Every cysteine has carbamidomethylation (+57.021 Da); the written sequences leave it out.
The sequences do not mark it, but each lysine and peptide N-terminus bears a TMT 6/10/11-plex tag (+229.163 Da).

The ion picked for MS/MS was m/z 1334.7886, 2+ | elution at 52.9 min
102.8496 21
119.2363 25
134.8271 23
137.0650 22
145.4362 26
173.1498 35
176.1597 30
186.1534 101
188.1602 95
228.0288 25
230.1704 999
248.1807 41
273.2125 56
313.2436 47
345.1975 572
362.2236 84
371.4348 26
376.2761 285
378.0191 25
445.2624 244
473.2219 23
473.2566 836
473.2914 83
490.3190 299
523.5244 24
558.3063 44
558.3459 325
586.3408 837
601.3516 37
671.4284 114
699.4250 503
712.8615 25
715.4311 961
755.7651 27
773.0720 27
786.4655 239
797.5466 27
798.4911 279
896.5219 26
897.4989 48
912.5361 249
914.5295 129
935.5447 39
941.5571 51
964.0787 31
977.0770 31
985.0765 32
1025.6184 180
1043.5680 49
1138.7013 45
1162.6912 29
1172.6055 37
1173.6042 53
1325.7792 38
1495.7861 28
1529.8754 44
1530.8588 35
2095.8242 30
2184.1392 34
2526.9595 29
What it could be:
1) DQLIVNLLKEEQAPQNK with an M+1 precursor: 0.90
Modified residues: only the fixed ones
Formula: C110[13C]12H206N27[15N]3O35
Share of listed intensity explained: 87%
Fragment annotation: 230.1704 (intact tag), 345.1975 (b1), 376.2761 (y1), 445.2624 (a2), 473.2566 (b2), 473.2914 (y2-NH3), 490.3190 (y2), 558.3459 (a3), 586.3408 (b3), 601.3516 (y3-NH3), 671.4284 (a4), 699.4250 (b4), 715.4311 (y4), 786.4655 (y5), 798.4911 (b5), 897.4989 (y6-NH3), 912.5361 (b6), 914.5295 (y6), 935.5447 (y12^2+), 941.5571 (b12^2+), 977.0770 (b13^2+), 985.0765 (y13^2+), 1025.6184 (b7), 1043.5680 (y7), 1138.7013 (b8), 1172.6055 (y8), 1173.6042 (y8 M+1), 1325.7792 (prec-NH3^2+), 1529.8754 (y9)

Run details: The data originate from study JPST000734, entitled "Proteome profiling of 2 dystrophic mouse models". Origin (species): Mus musculus. Conditions of this sample: strain: C57BL/6 background; material: tibialis anterior muscle; health: mixed: healthy and Duchenne muscular dystrophy models; time: 16 weeks of age; multiplexed genotypes: wild type, mdx, mdx52 (3 mice each); fraction: IEF fraction 59. Proteolytic enzyme: trypsin. Mass spectrometer: Q Exactive. Fragmentation method: HCD.